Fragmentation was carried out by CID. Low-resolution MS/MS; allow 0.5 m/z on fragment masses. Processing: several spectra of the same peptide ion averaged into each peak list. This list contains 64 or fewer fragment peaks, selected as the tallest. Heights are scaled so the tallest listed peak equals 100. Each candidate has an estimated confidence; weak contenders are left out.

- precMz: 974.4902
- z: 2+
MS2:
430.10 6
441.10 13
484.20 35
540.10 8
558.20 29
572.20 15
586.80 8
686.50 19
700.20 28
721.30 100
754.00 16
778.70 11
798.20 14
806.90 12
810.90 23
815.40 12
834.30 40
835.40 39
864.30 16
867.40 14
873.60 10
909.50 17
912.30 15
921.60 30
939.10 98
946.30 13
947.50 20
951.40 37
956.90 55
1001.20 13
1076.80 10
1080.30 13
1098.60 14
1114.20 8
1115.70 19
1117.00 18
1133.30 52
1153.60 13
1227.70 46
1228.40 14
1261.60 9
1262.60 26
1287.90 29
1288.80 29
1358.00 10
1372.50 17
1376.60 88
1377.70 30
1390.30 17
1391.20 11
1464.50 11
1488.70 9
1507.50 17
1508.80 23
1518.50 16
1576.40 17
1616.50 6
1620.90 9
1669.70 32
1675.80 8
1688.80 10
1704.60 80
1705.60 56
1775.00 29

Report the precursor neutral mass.
Applying (m/z − 1.00728) × 2 yields 1946.966 Da.

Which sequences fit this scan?
DVLLMNEGELLYQGEPK (99%)

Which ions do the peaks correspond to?
430.10 [y(4)+], 558.20 [y(5)+], 721.30 [y(6)+], 834.30 [y(7)+], 947.50 [y(8)+], 1262.60 [y(11)+], 1376.60 [y(12)+], 1507.50 [y(13)+], 810.90 [y(14)++], 867.40 [y(15)++], 441.10 [b(4)+], 572.20 [b(5)+], 815.40 [b(7)+], 1227.70 [b(11)+], 798.20 [b(7)-NH3+], 1377.70 [y(12)+ 13C]